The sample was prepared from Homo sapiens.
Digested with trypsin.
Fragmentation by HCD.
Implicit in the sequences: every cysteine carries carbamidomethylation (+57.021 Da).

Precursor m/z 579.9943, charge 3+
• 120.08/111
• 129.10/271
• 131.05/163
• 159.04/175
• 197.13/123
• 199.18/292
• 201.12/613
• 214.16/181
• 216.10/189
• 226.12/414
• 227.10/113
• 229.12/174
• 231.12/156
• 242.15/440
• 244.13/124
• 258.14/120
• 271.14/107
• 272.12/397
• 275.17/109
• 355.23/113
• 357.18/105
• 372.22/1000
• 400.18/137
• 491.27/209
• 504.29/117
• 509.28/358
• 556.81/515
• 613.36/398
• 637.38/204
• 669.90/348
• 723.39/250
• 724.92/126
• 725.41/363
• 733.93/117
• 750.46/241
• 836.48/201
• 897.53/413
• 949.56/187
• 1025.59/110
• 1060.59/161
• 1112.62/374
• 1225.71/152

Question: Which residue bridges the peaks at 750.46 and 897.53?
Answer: The spacing comes out at 147.07. That corresponds to phenylalanine (F), residue mass 147.07.

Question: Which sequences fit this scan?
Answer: (carb)-DLQLLSQFLKHPQK (prob. 0.99)

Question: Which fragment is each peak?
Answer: imm. F (120.08); y1-H2O (129.10); a1 (131.05); b1 (159.04); int. LS (201.12); int. LQ-CO (214.16); int. SQ (216.10); int. PQ (226.12); int. LQ (242.15); a2 (244.13); y2-NH3 (258.14); b2 (272.12); y2 (275.17); int. LQL (355.23); y3 (372.22); b3 (400.18); y4-H2O (491.27); y4 (509.28); y9++ (556.81); y10++ (613.36); y5 (637.38); y11++ (669.90); y12-H2O++ (724.92); y12-NH3++ (725.41); y12++ (733.93); y6 (750.46); y7 (897.53); y8 (1025.59); y9 (1112.62); y10 (1225.71)

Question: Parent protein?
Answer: Adhesion G-protein coupled receptor G1 (ADGRG1, Q9Y653), residues 182 to 195.

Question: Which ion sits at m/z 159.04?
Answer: mz=159.04; ion=b1; description=the first residue (D), charge 1+

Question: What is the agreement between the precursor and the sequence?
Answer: Calculated m/z: 579.9931; error: +2.1 ppm.

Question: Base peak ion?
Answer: The ion y3 accounts for m/z 372.22: the last 3 residues (PQK), charge 1+.